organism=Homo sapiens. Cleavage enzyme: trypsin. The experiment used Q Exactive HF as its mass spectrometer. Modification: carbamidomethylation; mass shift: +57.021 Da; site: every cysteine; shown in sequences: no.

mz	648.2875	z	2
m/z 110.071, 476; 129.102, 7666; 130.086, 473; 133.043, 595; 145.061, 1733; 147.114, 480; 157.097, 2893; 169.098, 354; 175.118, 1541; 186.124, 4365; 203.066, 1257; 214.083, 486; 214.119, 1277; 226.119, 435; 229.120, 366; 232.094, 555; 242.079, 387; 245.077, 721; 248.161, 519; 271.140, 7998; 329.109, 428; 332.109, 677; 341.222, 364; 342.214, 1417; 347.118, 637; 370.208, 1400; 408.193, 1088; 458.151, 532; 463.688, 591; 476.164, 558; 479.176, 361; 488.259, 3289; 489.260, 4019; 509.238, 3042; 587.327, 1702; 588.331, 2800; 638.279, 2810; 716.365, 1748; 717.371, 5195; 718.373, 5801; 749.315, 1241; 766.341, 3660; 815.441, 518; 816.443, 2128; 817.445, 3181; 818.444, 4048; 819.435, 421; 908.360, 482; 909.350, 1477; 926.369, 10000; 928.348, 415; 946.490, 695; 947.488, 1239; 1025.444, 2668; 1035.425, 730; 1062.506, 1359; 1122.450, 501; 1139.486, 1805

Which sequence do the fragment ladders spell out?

The 2+ precursor ion, m/z 648.2875, has neutral mass 1294.560 Da.

Starting from water plus a proton (19.018), the y series reads from the C-terminus:
y1 147.114: +128.096 = K
y2 248.161: +101.047 = T
y3 408.193: +160.032 = C(+57.02)
y4 509.238: +101.045 = T
y5 638.279: +129.041 = E
y6 766.341: +128.062 = Q
y7 926.369: +160.028 = C(+57.02)
y8 1025.444: +99.075 = V
y9 1139.486: +114.042 = N
MH+ exceeds the last y ion by 156.08, corresponding to a gap that fits R, or G + V (order open)

b fragments, read from the N-terminus, starting with one proton (1.007):
b? 157.097: +156.090 = a gap that fits R, or G + V (order open)
b? 271.140: +114.043 = N
b? 370.208: +99.068 = V

From these steps alone: [156.090]NVCQETCTK.

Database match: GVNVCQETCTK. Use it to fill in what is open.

GV accounts for the 156.090 gap (calc. 156.090).
The whole peptide comes to 1294.565 Da, against 1294.560 measured.

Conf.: 99%
Fragment annotation: 147.114 = y1; 248.161 = y2; 408.193 = y3; 509.238 = y4; 638.279 = y5; 766.341 = y6; 926.369 = y7; 463.688 = y7^2; 1025.444 = y8; 1139.486 = y9; 157.097 = b2; 271.140 = b3; 370.208 = b4; 130.086 = y1-NH3; 749.315 = y6-NH3; 908.360 = y7-H2O; 909.350 = y7-NH3; 1122.450 = y9-NH3; 129.102 = a2; 342.214 = a4; 186.124 = internal VN-CO; 214.119 = internal VN; 133.043 = imm C(cam)